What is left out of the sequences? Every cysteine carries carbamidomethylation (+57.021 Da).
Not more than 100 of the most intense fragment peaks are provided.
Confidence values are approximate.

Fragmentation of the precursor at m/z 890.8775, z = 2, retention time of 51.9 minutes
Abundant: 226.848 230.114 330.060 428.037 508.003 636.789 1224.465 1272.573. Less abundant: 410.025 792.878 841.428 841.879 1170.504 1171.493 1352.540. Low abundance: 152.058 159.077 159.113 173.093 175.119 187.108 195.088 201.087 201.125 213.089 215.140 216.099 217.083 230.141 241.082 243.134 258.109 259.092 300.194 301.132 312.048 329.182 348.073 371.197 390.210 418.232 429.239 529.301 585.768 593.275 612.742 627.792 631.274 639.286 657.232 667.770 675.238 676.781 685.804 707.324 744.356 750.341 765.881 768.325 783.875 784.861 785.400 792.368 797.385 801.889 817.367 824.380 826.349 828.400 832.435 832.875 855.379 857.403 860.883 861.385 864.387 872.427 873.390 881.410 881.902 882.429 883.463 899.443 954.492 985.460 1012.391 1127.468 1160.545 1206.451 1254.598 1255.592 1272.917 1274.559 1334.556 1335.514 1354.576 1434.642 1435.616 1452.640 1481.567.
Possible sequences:
- SVLEQPDEDEGRDEY | near certain
Modified residues: none | Monoisotopic mass: 1779.7435 Da | Error: -1.7 ppm | Intensity explained: 19% | Backbone bonds with an ion: 7 of 14 | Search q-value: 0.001 | Source protein: Putative inorganic phosphate export protein YjbB (yjbB, Q8X5Z7) | Protein positions: 529-543 | Protein's organism: Escherichia coli | Cleavage: one end was not made by the enzyme | Order taken from the database: S1-V2, P6-D7, E8-D9, G11-Y15
Fragment annotation: 159.113 -> a(2), 187.108 -> b(2), 300.194 -> b(3), 429.239 -> b(4), 612.742 -> y(10)²⁺, 639.286 -> y(5), 667.770 -> y(11)-H2O²⁺, 676.781 -> y(11)²⁺, 768.325 -> y(6), 881.410 -> b(8)-NH3, 1012.391 -> y(8), 1206.451 -> y(10)-H2O, 1224.465 -> y(10), 1335.514 -> y(11)-NH3, 1352.540 -> y(11), 1452.640 -> b(13)-H2O, 1481.567 -> y(12)

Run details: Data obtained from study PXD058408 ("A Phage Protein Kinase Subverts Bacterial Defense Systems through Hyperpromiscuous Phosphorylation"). The sample was prepared from Escherichia coli. Sample conditions: material: cells. Digest: trypsin. Fragmented using HCD.